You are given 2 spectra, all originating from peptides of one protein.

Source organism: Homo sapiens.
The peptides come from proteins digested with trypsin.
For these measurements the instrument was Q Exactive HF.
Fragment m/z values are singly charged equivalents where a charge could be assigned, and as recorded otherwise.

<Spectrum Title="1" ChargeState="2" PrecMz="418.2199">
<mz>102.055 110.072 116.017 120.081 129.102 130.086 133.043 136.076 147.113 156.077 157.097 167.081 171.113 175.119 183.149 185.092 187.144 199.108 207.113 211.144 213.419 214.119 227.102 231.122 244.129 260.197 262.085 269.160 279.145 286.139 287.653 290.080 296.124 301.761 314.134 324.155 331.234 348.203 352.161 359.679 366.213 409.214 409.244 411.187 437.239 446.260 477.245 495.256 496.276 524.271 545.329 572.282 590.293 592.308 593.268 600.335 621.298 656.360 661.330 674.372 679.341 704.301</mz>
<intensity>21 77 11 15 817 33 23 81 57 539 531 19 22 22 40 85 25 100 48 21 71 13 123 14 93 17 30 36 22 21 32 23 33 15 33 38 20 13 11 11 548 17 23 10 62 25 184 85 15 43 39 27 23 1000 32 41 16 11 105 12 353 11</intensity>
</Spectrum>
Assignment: GVSPEPIH 99%
Annotation: E immonium at 102.055 | H immonium at 110.072 | a2 at 129.102 | y1 at 156.077 | b2 at 157.097 | SP-H2O internal at 167.081 | PI-CO internal at 183.149 | SP internal at 185.092 | PE-CO internal at 199.108 | PI internal at 211.144 | PE internal at 227.102 | b3 at 244.129 | y2 at 269.160 | y5-H2O^2 at 287.653 | SPE-H2O internal at 296.124 | SPE internal at 314.134 | PEP internal at 324.155 | y3-H2O at 348.203 | y3 at 366.213 | precursor-H2O^2 at 409.214 | SPEP internal at 411.187 | PEPI internal at 437.239 | y4-H2O at 477.245 | y4 at 495.256 | y5 at 592.308 | y6-H2O at 661.330 | y6 at 679.341

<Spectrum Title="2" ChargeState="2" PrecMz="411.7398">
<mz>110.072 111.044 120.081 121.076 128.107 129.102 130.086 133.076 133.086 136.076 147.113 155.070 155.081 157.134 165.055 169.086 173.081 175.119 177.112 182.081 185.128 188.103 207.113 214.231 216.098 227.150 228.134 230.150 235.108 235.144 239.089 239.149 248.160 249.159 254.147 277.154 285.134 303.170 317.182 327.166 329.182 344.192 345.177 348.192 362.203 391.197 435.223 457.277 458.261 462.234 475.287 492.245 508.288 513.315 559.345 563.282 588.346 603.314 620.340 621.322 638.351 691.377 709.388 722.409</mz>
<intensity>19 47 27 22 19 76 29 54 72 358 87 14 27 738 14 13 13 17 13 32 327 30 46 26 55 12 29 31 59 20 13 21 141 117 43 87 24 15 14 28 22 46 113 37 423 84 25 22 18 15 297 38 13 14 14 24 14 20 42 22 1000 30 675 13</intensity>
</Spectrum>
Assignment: LAYINTK 99%
Annotation: y1-H2O at 129.102 | y1-NH3 at 130.086 | Y immonium at 136.076 | y1 at 147.113 | a2 at 157.134 | b2 at 185.128 | NT-CO internal at 188.103 | AY-CO internal at 207.113 | NT internal at 216.098 | IN internal at 228.134 | y2-H2O at 230.150 | AY internal at 235.108 | y2 at 248.160 | YI-CO internal at 249.159 | YI internal at 277.154 | INT internal at 329.182 | y3-H2O at 344.192 | y3-NH3 at 345.177 | b3 at 348.192 | y3 at 362.203 | YIN internal at 391.197 | y4-H2O at 457.277 | y4-NH3 at 458.261 | AYIN internal at 462.234 | y4 at 475.287 | YINT internal at 492.245 | y5-H2O at 620.340 | y5-NH3 at 621.322 | y5 at 638.351 | y6-H2O at 691.377 | y6 at 709.388

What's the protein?
Dynamin-1-like protein (DNM1L, O00429).

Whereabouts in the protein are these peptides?
GVSPEPIH (124-131), LAYINTK (491-497).

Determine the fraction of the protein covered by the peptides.
2%, that is 15 of 736 residues.